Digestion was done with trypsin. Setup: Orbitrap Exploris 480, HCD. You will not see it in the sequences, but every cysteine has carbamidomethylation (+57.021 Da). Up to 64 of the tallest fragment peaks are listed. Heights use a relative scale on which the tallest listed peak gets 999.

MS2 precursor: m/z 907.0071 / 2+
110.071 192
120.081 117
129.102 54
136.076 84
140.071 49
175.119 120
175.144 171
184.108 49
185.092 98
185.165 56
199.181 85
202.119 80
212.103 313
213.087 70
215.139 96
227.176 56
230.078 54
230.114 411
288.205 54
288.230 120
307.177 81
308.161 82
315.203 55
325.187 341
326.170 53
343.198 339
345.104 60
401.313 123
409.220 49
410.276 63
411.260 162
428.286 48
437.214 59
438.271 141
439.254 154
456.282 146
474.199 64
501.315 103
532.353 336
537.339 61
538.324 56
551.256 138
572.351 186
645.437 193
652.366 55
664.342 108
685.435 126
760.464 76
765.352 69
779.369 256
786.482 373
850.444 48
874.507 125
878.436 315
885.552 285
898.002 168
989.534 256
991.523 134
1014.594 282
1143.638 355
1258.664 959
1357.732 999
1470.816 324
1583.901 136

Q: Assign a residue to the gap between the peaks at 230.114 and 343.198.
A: The spacing comes out at 113.084. That corresponds to leucine or isoleucine (L/I), residue mass 113.084.

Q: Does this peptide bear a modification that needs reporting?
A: Nope.

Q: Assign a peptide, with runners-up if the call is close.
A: QTLIVDEEVTLANVLR [99%]

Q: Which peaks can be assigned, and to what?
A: {"y1+": 175.119, "LI-CO internal": 199.181, "a2+": 202.119, "b2-H2O+": 212.103, "b2-NH3+": 213.087, "TL internal": 215.139, "LI internal": 227.176, "b2+": 230.114, "y2+": 288.205, "a3+": 315.203, "b3-H2O+": 325.187, "b3-NH3+": 326.170, "b3+": 343.198, "a4+": 428.286, "b4-H2O+": 438.271, "b4-NH3+": 439.254, "b4+": 456.282, "y4+": 501.315, "b5-H2O+": 537.339, "b5-NH3+": 538.324, "y5+": 572.351, "b6-H2O+": 652.366, "y6+": 685.435, "y7+": 786.482, "y8+": 885.552, "parent-H2O++": 898.002, "y9+": 1014.594, "y10+": 1143.638, "y11+": 1258.664, "y12+": 1357.732, "y13+": 1470.816, "y14+": 1583.901}

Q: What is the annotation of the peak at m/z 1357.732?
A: m/z 1357.732 corresponds to y12+, i.e. the last 12 residues (VDEEVTLANVLR), charge 1+.

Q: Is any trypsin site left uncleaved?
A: No missed cleavages.